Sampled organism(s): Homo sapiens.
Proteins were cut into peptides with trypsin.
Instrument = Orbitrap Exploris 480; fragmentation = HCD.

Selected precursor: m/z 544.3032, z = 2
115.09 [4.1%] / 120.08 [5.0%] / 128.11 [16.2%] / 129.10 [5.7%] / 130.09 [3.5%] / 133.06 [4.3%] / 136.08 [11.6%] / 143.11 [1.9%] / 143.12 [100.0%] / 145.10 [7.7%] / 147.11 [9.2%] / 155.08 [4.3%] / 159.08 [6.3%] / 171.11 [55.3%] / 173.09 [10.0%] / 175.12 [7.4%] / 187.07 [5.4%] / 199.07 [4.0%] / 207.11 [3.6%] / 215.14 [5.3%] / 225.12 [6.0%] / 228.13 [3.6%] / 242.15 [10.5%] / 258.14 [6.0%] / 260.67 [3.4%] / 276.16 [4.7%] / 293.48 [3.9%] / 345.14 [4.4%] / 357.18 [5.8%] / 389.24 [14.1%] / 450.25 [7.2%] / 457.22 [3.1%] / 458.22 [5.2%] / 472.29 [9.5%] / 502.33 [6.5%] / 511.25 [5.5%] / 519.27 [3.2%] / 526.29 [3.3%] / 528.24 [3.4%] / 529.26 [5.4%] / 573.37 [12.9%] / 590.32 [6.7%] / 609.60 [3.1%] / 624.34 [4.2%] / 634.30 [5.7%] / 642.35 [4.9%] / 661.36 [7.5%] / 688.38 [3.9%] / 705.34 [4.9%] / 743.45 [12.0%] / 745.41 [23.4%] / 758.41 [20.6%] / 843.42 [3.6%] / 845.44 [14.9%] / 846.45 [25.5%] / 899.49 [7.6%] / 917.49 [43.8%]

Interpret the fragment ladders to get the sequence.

The precursor ion at m/z 544.3032 carries charge 2+, so its neutral mass is 1086.592 Da.

The y series is read from the C-terminus and starts from water plus a proton (19.018):
y1 147.11: +128.09 = K
y2 276.16: +129.05 = E
y3 389.24: +113.08 = L/I
y4 502.33: +113.09 = L/I
y5 573.37: +71.04 = A
y6 688.38: +115.01 = D
y7 745.41: +57.03 = G
y8 846.45: +101.04 = T
y9 917.49: +71.04 = A
The whole peptide (MH+) lies 170.11 above the last y ion, matching possibly A + V, or G + L/I

b fragments, read from the N-terminus, starting with one proton (1.007):
b2 171.11: +170.10 = possibly A + V, or G + L/I
b3 242.15: +71.04 = A

What the steps support is [gap 170.10]ATGDALLEK; they leave the rest open. L stands for leucine or isoleucine, which have the same mass.

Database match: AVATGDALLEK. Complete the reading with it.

170.10: AV, 170.106 by calculation
Total: 1086.592 Da calculated, 1086.592 Da from the precursor.

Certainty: 0.99
Peak labels:
129.10 → y1-H2O
130.09 → y1-NH3
143.12 → a2
145.10 → AT-CO internal
147.11 → y1
155.08 → AT-H2O internal
159.08 → TG internal
171.11 → b2
173.09 → AT internal
187.07 → DA internal
242.15 → b3
258.14 → y2-H2O
276.16 → y2
345.14 → ATGD internal
357.18 → GDAL internal
389.24 → y3
450.25 → y9-H2O^2
502.33 → y4
573.37 → y5
688.38 → y6
745.41 → y7
846.45 → y8
899.49 → y9-H2O
917.49 → y9